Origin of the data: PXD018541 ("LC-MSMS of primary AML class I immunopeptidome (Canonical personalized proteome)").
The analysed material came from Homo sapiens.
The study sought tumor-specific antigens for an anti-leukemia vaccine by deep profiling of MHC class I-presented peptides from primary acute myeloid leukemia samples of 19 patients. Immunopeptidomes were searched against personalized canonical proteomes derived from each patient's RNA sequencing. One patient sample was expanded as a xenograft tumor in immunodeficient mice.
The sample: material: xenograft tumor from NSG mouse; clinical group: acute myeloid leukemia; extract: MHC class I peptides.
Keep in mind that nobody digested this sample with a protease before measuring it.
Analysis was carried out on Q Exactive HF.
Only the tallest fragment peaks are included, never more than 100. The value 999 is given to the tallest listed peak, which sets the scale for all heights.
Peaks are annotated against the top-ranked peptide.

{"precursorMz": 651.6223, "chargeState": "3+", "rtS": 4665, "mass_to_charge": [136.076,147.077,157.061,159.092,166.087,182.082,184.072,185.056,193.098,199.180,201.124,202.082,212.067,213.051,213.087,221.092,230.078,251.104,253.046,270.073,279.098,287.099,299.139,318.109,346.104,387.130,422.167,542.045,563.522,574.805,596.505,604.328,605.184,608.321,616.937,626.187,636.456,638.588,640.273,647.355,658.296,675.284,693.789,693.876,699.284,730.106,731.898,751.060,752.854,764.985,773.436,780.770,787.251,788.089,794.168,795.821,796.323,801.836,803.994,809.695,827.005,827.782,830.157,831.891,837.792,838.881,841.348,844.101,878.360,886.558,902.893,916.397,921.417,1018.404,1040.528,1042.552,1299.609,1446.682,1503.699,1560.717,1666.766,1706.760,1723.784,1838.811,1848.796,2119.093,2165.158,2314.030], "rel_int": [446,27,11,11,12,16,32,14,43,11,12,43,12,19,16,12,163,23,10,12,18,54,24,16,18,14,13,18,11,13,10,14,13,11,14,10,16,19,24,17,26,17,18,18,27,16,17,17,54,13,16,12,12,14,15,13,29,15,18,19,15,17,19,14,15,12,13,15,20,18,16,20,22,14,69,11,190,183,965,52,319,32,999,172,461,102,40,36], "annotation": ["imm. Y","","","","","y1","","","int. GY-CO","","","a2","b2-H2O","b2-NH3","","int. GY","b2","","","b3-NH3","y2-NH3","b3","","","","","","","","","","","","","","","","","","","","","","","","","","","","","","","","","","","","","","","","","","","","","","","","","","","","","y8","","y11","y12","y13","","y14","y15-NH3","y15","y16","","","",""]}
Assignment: NDGYGFGSDRFGRDLNY
Confidence in the match: 99%
Theoretical neutral mass: 1951.8449 Da; Mass error: +0.1 ppm; Backbone bonds with an ion: 8 of 16; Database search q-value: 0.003; Precursor neutral mass: 1951.845 Da; Residues the ladder does not order: G7-D9, R10-N16